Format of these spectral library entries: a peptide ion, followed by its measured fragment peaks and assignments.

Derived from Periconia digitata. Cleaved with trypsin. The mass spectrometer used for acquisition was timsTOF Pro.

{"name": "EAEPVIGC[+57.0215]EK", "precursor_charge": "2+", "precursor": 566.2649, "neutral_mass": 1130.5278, "peak_mz": [202.09,227.10,243.10,267.09,310.20,315.17,330.13,363.17,391.16,393.24,409.17,449.18,464.24,478.67,480.24,490.22,493.20,496.06,497.15,507.23,514.22,520.22,526.20,534.74,535.69,545.23,549.76,557.22,557.30,559.24,593.32,606.29,608.29,614.14,621.32,636.31,638.29,671.35,679.29,688.35,705.35,707.32,719.98,726.33,756.23,757.33,771.30,802.41,802.51,802.62,804.32,818.41,913.44,914.25,914.42,919.15,919.40,931.45,932.33,970.43,1002.48,1018.37,1019.48,1025.60,1029.46,1094.38,1130.52,1131.55,1132.41], "rel": [0.01,0.02,0.01,0.01,0.02,0.01,0.01,0.01,0.01,0.03,0.01,0.02,0.01,0.01,0.06,0.03,0.25,0.01,0.01,0.02,0.02,0.02,0.02,0.01,0.03,0.02,0.01,0.02,0.15,0.01,0.03,0.27,0.02,0.01,0.01,0.02,0.02,0.10,0.02,0.01,0.15,0.01,0.01,0.02,0.01,0.03,0.01,1.00,0.03,0.01,0.02,0.05,0.01,0.01,0.03,0.01,0.12,0.12,0.01,0.03,0.05,0.02,0.07,0.06,0.04,0.03,0.12,0.05,0.02], "label": ["","","","","","","b3+","","","","b4-H2O+","","","","","","y4+","","","","","","","","","","","","","","","y5+","","","b6-H2O+","","","","","","y6+","","","","","","","y7+","","","","","y8-H2O+","","y8-NH3+","","","y8+","","","y9+","","","","","","","",""]}
Estimated confidence: very strong